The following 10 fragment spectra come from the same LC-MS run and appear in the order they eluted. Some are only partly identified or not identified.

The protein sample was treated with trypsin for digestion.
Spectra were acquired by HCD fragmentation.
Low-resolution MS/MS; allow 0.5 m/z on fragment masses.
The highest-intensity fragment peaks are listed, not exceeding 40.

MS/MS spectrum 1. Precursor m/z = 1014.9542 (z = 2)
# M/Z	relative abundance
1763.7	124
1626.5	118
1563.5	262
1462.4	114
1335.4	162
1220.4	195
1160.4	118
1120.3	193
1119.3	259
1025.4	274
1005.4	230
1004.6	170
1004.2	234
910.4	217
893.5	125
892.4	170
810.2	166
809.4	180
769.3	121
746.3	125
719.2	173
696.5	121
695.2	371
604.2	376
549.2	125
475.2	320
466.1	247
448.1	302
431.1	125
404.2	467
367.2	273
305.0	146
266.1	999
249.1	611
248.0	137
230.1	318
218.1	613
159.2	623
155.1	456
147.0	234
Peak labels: 147.0: y1, 218.1: y2, 404.2: y3, 475.2: y4, 604.2: y5, 719.2: y6, 1004.2: y9, 1119.3: y10, 1220.4: y11, 1462.4: y13, 1563.5: y14, 1763.7: y16, 266.1: b2, 367.2: b3, 466.1: b4, 695.2: b6, 809.4: b7, 910.4: b8, 1025.4: b9, 248.0: b2-18, 249.1: b2-17, 448.1: b4-18, 549.2: b5-18, 892.4: b8-18, 159.2: imm W, 893.5: b8-18 isotope, 1120.3: y10 isotope
Best hit: HQTVTQNTN[+0.9840]GNNDEAWAK
ID confidence: moderate, 80%
Not ruled out: HQTVTQNTNGNN[+0.9840]DEAWAK (very weak, 10%)
The site of the modification is ambiguous.

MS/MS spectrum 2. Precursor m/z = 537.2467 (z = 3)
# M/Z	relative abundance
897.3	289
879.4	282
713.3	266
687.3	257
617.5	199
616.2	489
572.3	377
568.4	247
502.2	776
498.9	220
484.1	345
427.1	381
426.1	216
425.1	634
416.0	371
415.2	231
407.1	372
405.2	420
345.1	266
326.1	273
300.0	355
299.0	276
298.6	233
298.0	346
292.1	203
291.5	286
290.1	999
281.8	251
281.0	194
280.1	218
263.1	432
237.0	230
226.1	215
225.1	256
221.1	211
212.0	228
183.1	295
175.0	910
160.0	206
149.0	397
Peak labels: no ion series assigned
Best hit: no confident match

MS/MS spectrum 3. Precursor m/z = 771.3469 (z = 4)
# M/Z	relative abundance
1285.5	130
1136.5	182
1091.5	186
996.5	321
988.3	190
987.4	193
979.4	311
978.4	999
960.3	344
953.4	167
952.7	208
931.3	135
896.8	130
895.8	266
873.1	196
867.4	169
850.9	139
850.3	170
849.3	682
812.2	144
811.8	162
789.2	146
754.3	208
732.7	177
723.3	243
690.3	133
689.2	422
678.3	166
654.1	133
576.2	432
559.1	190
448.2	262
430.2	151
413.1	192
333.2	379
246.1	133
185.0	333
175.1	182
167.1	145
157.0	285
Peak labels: 333.2: y3, 448.2: y4, 576.2: y5, 689.2: y6, 849.3: y7, 978.4: y8, 1091.5: y9, 185.0: b2, 413.1: b4, 723.3: b12^2+, 867.4: b14^2+, 895.8: b15^2+, 952.7: b16^2+, 996.5: b17^2+, 430.2: y4-18, 960.3: y8-18, 987.4: b17-18^2+, 157.0: a2, 167.1: b2-18 or y3^2+, 690.3: y6 isotope, 850.3: y7 isotope, 979.4: y8 isotope
Best hit: LALDVAH[+57.0215]IHEEC[+57.0215]C[+57.0215]QGNSLEC[+57.0215]LQDGEK
ID confidence: very weak, 25%
Not ruled out: LALDVAHIH[+57.0215]EEC[+57.0215]C[+57.0215]QGNSLEC[+57.0215]LQDGEK (very weak, 25%); LALDVAHIHE[+57.0215]EC[+57.0215]C[+57.0215]QGNSLEC[+57.0215]LQDGEK (very weak, 10%); LALDVAHIHEE[+57.0215]C[+57.0215]C[+57.0215]QGNSLEC[+57.0215]LQDGEK (very weak, 10%)
The site of the modification is ambiguous.

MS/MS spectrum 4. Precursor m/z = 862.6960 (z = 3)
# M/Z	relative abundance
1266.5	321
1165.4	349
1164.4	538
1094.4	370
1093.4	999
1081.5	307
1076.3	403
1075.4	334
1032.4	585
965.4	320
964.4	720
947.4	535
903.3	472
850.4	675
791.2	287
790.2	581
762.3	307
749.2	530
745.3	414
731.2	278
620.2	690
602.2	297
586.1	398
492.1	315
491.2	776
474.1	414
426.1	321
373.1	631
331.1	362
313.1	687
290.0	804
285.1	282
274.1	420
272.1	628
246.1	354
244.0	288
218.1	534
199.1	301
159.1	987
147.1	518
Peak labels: 147.1: y1, 218.1: y2, 491.2: y4, 620.2: y5, 749.2: y6, 850.4: y7, 964.4: y8, 1093.4: y9, 1164.4: y10, 274.1: b2, 790.2: b8, 903.3: b9, 1032.4: b10, 602.2: y5-18, 731.2: y6-18, 246.1: a2, 313.1: b3-18 or y3-18, 331.1: b3 or y3, 159.1: imm W, 492.1: y4 isotope, 791.2: b8 isotope, 965.4: y8 isotope, 1094.4: y9 isotope, 1165.4: y10 isotope
Best hit: WSGFSD[-18.0106]GAIEC[+57.0215]ETAENTEEC[+57.0215]IAK
ID confidence: weak, 40%
Not ruled out: WSGFSDGAIE[-18.0106]C[+57.0215]ETAENTEEC[+57.0215]IAK (very weak, 10%); WSGFS[-18.0106]DGAIEC[+57.0215]ETAENTEEC[+57.0215]IAK (very weak, 10%); WSGFSDGAIEC[+57.0215]E[-18.0106]TAENTEEC[+57.0215]IAK (very weak, 10%)
The site of the modification is ambiguous.

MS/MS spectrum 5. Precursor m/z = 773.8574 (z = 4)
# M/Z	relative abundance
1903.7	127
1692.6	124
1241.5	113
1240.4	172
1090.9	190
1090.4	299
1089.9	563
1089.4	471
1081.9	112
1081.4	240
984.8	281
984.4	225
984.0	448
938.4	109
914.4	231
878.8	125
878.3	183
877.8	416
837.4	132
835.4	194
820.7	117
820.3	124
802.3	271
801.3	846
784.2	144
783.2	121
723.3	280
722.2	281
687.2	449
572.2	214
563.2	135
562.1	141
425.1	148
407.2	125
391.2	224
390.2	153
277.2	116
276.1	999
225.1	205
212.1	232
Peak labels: 276.1: y2, 390.2: y3, 562.1: y5, 722.2: y6, 835.4: y7, 1240.4: y10, 820.3: y13^2+, 877.8: y14^2+, 984.0: y16^2+, 1089.9: y18^2+, 225.1: b2, 425.1: b4, 572.2: b5, 687.2: b6, 801.3: b7, 914.4: b8, 407.2: b4-18, 784.2: b7-17, 802.3: b7 isotope, 1241.5: y10 isotope
Best hit: HSTVFDNLPN[+0.9840]PDDRKDYELLC[+57.0215]GDNTR
ID confidence: weak, 50%
Not ruled out: HSTVFDNLPNPDDRKDYELLC[+57.0215]GDNTR with an M+1 precursor (very weak, 20%); HSTVFDNLPNPDDRKDYELLC[+57.0215]GDN[+0.9840]TR (very weak, 15%)

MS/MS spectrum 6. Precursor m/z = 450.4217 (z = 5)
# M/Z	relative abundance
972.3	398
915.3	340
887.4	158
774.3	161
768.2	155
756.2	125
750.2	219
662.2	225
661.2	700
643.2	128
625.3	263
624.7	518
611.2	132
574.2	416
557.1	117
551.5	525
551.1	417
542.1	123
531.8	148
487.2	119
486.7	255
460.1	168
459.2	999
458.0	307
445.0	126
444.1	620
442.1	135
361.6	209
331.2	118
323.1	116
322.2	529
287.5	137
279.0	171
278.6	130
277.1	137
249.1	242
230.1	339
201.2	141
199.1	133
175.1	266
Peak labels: 175.1: y1, 322.2: y2, 459.2: y3, 230.1: y3^2+, 574.2: y4, 287.5: y4^2+, 661.2: y5, 331.2: y5^2+, 774.3: y6, 887.4: y7, 444.1: y7^2+, 277.1: b2, 915.3: b7, 458.0: b7^2+, 531.8: b8^2+, 624.7: b10^2+, 442.1: y3-17, 557.1: y4-17, 756.2: y6-18, 249.1: a2, 643.2: y5-18 or b16^3+, 460.1: y3 isotope, 662.2: y5 isotope
Best hit: FETDREHFADLLLSN[+0.9840]HFR
ID confidence: very strong, 98%
Not ruled out: none
Formula: C101H146N28O31
Precursor mass error: +0.5 ppm
Explained intensity: 66%
Bond coverage: 11 of 17

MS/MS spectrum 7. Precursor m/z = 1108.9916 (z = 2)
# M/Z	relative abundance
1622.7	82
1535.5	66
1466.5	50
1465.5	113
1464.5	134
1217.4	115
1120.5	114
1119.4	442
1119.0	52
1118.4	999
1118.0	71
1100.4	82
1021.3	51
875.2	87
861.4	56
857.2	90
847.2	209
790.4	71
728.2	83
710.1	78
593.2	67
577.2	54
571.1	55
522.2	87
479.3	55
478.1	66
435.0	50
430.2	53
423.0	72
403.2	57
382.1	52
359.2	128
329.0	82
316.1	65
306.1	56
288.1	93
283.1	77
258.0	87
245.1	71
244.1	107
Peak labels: 244.1: y2, 478.1: y4, 790.4: y7, 861.4: y8, 1021.3: y9, 1118.4: y10, 1217.4: y11, 1464.5: y13, 1535.5: y14, 1622.7: y15, 283.1: b4-18, 430.2: b5-18, 577.2: b6-18, 1465.5: y13 isotope
Best hit: AAASFFSASC[+57.0215]VPC[+57.0215]ADQS[-18.0106]SFPK
ID confidence: weak, 45%
Not ruled out: AAASFFSASC[+57.0215]VPC[+57.0215]AD[-18.0106]QSSFPK (very weak, 35%); AAASFFSASC[+57.0215]VPC[+57.0215]ADQSS[-18.0106]FPK (very weak, 10%)
The site of the modification is ambiguous.

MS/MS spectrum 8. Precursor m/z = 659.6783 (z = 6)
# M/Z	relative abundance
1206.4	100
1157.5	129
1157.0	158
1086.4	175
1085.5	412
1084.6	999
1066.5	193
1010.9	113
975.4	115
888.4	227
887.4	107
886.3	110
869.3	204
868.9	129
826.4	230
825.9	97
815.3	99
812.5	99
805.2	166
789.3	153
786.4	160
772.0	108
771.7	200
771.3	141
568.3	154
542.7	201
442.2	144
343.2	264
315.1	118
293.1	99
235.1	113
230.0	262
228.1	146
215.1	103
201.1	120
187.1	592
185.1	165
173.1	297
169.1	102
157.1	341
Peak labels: 442.2: y4, 789.3: y7, 888.4: y8, 1084.6: y10, 542.7: y10^2+, 826.4: y15^2+, 1010.9: y19^2+, 1157.0: y21^2+, 772.0: y21^3+, 185.1: b2, 315.1: b6^2+, 815.3: b8, 886.3: b9, 869.3: b9-17, 157.1: a2, 771.3: y7-18 or b16^2+, 1066.5: y10-18 or y20-18^2+, 1085.5: y10 isotope
Best hit: AISNNEADAVTLDGGLVYEAGLKPNN[+0.9840]LKPVVAEFHGTK
ID confidence: weak, 45%
Not ruled out: AISNNEADAVTLDGGLVYEAGLKPN[+0.9840]NLKPVVAEFHGTK (weak, 40%)
The site of the modification is ambiguous.

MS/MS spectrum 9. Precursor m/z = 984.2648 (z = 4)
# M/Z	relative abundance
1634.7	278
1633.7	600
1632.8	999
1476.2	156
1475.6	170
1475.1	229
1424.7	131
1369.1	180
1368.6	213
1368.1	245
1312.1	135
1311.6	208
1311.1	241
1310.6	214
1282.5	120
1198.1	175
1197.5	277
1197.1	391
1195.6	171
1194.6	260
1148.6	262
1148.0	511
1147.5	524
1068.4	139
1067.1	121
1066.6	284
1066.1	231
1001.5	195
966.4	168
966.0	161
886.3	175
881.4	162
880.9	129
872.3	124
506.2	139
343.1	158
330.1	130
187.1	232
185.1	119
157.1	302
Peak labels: 1066.6: y10, 1194.6: y11, 1632.8: y15, 880.9: y16^2+, 966.0: y18^2+, 1001.5: y19^2+, 1066.1: y20^2+, 1147.5: y21^2+, 1197.1: y22^2+, 1311.1: y25^2+, 1368.1: y26^2+, 1424.7: y27^2+, 1475.1: y28^2+, 185.1: b2, 886.3: b9, 1068.4: b11-18, 157.1: a2, 1282.5: y24^2+ or y37-18^3+, 1195.6: y11 isotope, 1633.7: y15 isotope
Best hit: AISNNEADAVTLDGGLVYEAGLKPNNLKPVVAE[-18.0106]FHGTK
ID confidence: very weak, 20%
Not ruled out: AISNNEADAVTLDGGLVYEAGLKPNNLKPVVAEFHGT[-18.0106]K (very weak, 20%)
The site of the modification is ambiguous.

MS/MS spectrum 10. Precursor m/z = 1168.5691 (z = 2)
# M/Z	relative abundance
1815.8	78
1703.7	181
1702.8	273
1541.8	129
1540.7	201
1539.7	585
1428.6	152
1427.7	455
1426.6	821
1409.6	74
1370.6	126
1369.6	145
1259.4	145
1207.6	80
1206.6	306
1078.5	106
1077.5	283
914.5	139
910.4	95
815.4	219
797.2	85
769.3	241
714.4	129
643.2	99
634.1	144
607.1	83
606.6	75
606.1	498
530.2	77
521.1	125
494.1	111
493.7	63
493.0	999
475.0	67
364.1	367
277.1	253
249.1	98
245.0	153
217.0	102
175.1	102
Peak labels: 175.1: y1, 530.2: y4, 643.2: y5, 714.4: y6, 815.4: y7, 914.5: y8, 1077.5: y9, 1206.6: y10, 1369.6: y11, 1426.6: y12, 1539.7: y13, 1702.8: y14, 1815.8: y15, 245.0: b2, 521.1: b4, 634.1: b5, 797.2: b6, 910.4: b7, 1259.4: b10, 1409.6: y12-17, 217.0: a2, 364.1: a3, 493.0: a4, 606.1: a5, 769.3: a6, 1078.5: y9 isotope, 1207.6: y10 isotope, 1370.6: y11 isotope, 1427.7: y12 isotope, 1540.7: y13 isotope, 1703.7: y14 isotope
Best hit: M[+15.9949]D[-18.0106]FELYLGYEYVTALQNLR
ID confidence: strong, 85%
Not ruled out: none
Formula: C108H158N24O32S
Precursor mass error: +1.8 ppm
Explained intensity: 88%
Bond coverage: 14 of 18